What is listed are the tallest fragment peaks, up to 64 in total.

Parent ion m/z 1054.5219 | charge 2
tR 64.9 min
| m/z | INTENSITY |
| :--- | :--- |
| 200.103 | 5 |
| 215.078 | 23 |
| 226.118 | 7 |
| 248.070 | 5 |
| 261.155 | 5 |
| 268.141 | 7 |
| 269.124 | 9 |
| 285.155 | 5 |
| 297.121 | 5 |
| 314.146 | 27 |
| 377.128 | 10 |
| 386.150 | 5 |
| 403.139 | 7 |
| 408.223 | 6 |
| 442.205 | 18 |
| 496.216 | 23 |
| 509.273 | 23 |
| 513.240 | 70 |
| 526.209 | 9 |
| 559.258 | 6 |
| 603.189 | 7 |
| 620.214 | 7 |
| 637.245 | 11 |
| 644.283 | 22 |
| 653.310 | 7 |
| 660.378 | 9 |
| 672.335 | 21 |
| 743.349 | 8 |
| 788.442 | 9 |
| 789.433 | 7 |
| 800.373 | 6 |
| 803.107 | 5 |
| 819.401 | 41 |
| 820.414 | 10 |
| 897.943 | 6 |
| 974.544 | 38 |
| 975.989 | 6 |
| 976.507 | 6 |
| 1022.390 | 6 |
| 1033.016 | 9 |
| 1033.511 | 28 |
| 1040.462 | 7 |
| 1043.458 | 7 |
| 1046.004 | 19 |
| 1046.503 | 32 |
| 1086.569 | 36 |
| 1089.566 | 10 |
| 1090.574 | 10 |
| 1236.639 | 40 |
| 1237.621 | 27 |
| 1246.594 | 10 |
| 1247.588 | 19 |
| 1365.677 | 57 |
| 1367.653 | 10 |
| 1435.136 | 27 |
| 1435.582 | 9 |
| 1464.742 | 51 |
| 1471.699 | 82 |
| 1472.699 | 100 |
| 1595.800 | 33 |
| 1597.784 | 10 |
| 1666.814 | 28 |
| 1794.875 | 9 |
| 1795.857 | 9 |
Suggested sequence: (carb)-NGVQAMVEFDSVQSAQRAK (fairly high, 90%)
Mods: carbamylation on the N-terminus
Calculated mass: 2107.0117 Da
Precursor error: +8.3 ppm
Taxon: Homo sapiens
Residues the ladder does not order: S11-V12, S14-K19
Fragment matches:
200.103  QA internal
215.078  b2
285.155  GVQ internal
297.121  b3-NH3
314.146  b3
442.205  b4
496.216  b5-NH3
513.240  b5
644.283  b6
660.378  y6
743.349  b7
788.442  y7
897.943  y16^2
974.544  y9
975.989  y18^2
1046.004  precursor-NH3^2
1046.503  precursor-NH3^2 M+1
1089.566  y10
1090.574  y10 M+1
1236.639  y11
1365.677  y12
1464.742  y13
1595.800  y14
1666.814  y15
1794.875  y16

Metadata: Sampled organism(s): Homo sapiens. The sample: strain: U2OS; treatment: hydroxyurea; time: 2 h; extract: His10-SUMO-2 conjugate purification (denaturing). For digestion, trypsin was used. The data were collected using HCD fragmentation.